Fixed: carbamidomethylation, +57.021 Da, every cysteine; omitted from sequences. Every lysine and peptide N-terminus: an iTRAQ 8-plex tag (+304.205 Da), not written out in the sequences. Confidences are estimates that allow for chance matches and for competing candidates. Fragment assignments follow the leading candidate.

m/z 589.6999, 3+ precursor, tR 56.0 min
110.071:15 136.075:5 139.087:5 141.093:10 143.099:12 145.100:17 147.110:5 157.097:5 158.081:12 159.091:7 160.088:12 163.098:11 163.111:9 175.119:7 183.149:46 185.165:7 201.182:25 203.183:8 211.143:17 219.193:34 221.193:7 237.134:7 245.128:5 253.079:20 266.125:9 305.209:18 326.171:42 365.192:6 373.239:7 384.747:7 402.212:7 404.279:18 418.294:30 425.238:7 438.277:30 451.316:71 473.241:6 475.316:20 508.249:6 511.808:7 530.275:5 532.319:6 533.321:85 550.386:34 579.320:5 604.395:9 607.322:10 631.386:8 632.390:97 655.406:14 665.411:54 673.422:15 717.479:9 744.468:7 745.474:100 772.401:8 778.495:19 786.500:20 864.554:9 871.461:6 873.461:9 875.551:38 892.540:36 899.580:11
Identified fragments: y(1) +K at 451.316 | y(2) +V at 550.386 | y(3) +D at 665.411 | y(4) +L at 778.495 | y(5) +P at 875.551 | y(5) 2+ at 438.277 | y(6) 2+ +F at 511.808 | b(1) +L at 418.294 | b(2) +D at 533.321 | b(3) +V at 632.390 | b(4) +L at 745.474 | b(5) +F at 892.540 | a(3) at 604.395 | a(4) at 717.479 | PL-CO internal at 183.149 | PL internal at 211.143 | FP internal at 245.128 | PLD internal at 326.171 | PLDV internal at 425.238 | FPLD internal at 473.241 | tag ion at 305.209
Possible identities:
#1 LDVLFPLDVK [high]
Elemental formula: C70[13C]14H139N17[15N]2O21
Theoretical neutral mass: 1766.0803 Da
Precursor mass error: -1.4 ppm
Explained intensity: 63%
Protein: Putative UDP-glucose:glycoprotein glucosyltransferase (C7M84_012517, A0A423SYE3)
Species: Penaeus vannamei
Specificity: one end was not made by the enzyme
Residues whose order the peaks leave open: none

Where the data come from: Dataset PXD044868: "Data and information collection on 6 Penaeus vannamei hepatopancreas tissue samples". The sample derives from Penaeus vannamei. Proteolytic enzyme: trypsin. Instrument = Q Exactive HF.